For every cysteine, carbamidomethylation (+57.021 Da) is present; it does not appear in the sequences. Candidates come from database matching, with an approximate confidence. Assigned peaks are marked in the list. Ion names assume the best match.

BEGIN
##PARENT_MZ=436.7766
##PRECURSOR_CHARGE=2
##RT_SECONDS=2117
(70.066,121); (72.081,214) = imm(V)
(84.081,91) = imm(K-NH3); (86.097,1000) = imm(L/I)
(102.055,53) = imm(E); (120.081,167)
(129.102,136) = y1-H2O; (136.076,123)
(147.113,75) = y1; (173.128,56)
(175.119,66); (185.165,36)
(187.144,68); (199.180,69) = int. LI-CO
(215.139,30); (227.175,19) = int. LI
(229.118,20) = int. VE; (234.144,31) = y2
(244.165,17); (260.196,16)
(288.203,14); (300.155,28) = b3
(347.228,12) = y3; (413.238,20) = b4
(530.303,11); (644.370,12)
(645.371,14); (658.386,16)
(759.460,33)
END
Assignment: AVELILSK
Probability correct: 85%
Also possible: something unlisted (prob. 15%)
Modifications: none; Monoisotopic mass: 871.5379 Da; Precursor mass error: +0.9 ppm; Share of listed intensity explained: 69%; Cleavages seen: 5 of 7; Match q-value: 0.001

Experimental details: Enzyme: trypsin. Acquired on Q Exactive HF.